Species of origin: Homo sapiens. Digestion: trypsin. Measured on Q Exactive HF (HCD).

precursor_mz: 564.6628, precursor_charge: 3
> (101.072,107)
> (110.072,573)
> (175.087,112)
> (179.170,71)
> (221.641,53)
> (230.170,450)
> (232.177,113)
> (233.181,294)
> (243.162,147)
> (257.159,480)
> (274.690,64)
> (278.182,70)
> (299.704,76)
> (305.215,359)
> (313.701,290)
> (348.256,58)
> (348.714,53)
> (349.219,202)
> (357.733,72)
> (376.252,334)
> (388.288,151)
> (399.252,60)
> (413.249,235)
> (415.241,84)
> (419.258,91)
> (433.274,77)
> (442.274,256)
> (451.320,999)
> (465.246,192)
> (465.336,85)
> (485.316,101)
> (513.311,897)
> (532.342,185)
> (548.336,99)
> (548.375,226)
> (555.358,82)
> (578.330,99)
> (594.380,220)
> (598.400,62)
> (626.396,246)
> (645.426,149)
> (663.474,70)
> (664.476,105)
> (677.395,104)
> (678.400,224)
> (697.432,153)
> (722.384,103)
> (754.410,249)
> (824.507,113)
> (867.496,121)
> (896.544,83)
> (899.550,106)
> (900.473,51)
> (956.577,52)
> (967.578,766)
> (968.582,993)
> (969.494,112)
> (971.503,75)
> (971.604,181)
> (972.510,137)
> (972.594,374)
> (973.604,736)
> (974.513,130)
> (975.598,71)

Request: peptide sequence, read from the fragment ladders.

The precursor sits at m/z 564.6628 with charge 3+, so the neutral mass is 1690.967 Da.

y-ion ladder, read starting at the C-terminus, from H2O plus a proton (19.018):
y1 451.320: +432.302 = K(+304.21)
y2 594.380: +143.060 = E(+14.02)
y3 754.410: +160.030 = C(+57.02)
y4 867.496: +113.086 = L/I
End of the y ladder to MH+: 824.48 = a gap (residues unknown)

b series, read from the N-terminus, beginning at a proton (1.007):
b1 376.252: +375.245 = A with the terminal +304.21
b2 513.311: +137.059 = H
b3 626.396: +113.085 = L/I
b4 697.432: +71.036 = A

Across the two ladders, b 697.432 to the complement of y 867.496: 128.05 = Q

With a calculated mass of 1690.969 Da, (+304.21)-AHIAQLC(+57.02)E(+14.02)K(+304.21) is the matched peptide. Caveat: nothing in these steps tells L from I.

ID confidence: 90%
Explained peaks:
- imm. Q, 101.072
- imm. H, 110.072
- b2 2+, 257.159
- whole tag, 305.215
- b3 2+, 313.701
- a1, 348.256
- b4 2+, 349.219
- b1, 376.252
- b5 2+, 413.249
- y1, 451.320
- a2, 485.316
- b2, 513.311
- y2, 594.380
- a3, 598.400
- b3, 626.396
- b4, 697.432
- y3, 754.410
- y4, 867.496